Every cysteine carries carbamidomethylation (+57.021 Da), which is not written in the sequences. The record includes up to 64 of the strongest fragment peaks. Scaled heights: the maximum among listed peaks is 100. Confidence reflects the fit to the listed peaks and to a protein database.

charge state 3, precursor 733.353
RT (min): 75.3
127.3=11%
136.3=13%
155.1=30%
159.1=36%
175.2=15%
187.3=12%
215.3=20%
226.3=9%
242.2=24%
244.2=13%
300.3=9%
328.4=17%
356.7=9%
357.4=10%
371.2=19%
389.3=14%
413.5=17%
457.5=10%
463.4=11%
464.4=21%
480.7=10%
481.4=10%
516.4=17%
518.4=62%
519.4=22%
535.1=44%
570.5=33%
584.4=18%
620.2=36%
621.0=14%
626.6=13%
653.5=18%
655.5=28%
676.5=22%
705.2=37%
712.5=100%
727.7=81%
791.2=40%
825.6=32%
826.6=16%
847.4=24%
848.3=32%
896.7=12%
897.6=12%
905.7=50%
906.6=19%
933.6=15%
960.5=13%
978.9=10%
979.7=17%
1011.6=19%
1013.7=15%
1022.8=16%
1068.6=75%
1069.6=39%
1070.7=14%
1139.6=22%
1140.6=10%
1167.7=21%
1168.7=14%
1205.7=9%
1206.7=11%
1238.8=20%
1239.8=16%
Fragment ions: {"127.3": "a2", "155.1": "b2", "159.1": "immonium W", "175.2": "y1", "242.2": "b3", "328.4": "y5++", "371.2": "b4-H2O", "389.3": "b4", "413.5": "y7++", "480.7": "b10++", "516.4": "b11++", "518.4": "y4", "519.4": "y4 iso1", "535.1": "y9++", "584.4": "y10++", "620.2": "y11++", "655.5": "y5", "676.5": "y12++", "705.2": "y13++", "712.5": "y6", "727.7": "precursor-H2O+++", "791.2": "y15++", "825.6": "y7", "826.6": "y7 iso1", "847.4": "b9", "848.3": "y16++", "896.7": "y17-H2O++", "905.7": "y17++", "960.5": "b10", "1011.6": "y8", "1013.7": "y19-H2O++", "1022.8": "y19++", "1068.6": "y9", "1069.6": "y9 iso1", "1167.7": "y10", "1168.7": "y10 iso1", "1238.8": "y11", "1239.8": "y11 iso1"}
Candidate: (+26.02)-AGSM(+15.99)DNGDGIAVGWLGHPVFR - leaning

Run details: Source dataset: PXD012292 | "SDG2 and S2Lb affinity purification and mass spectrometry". Organism: Arabidopsis thaliana. The sample: material: seedlings; time: 10 days old. Protein cleavage by trypsin. Instrument used: Orbitrap Fusion. Low-resolution MS/MS; allow 0.5 m/z on fragment masses.